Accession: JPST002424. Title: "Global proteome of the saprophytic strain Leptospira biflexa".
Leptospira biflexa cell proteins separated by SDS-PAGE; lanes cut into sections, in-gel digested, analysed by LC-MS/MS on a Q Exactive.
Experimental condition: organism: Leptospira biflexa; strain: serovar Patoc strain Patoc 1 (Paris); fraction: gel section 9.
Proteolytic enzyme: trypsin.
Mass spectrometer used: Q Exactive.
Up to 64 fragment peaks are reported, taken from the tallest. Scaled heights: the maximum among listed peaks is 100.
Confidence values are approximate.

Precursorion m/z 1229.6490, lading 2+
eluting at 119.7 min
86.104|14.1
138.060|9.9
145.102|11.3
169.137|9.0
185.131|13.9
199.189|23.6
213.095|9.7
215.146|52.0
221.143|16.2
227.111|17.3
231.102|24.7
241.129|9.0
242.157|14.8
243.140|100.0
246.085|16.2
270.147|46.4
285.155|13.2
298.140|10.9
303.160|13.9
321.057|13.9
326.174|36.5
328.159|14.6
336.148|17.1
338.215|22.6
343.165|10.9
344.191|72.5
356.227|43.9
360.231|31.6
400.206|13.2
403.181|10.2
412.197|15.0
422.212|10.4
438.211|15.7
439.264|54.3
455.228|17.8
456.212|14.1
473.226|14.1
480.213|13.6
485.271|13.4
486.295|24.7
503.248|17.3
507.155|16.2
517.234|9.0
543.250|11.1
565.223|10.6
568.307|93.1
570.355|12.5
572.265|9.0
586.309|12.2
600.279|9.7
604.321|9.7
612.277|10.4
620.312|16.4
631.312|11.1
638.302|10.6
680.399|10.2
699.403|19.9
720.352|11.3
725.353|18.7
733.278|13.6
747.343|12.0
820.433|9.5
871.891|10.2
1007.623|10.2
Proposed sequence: EILETLPTAFSTNPEAAIEAVNK
Reliability: high, 90%
PTMs: none | Bonds covered: 6 of 22 | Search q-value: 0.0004 | Neutral mass: 2457.283 Da | Residues whose order the peaks leave open: E1-I2, P7-A20, V21-K23
Assignments: 243.140: b2, 568.307: b5-H2O, 344.191: LET internal, 215.146: a2, 270.147: PTA internal, 356.227: b3, 326.174: LET-H2O internal, 360.231: y3, 338.215: b3-H2O, 699.403: b6, 620.312: y12-NH3++, 412.197: NPEA internal, 485.271: b4, 586.309: b5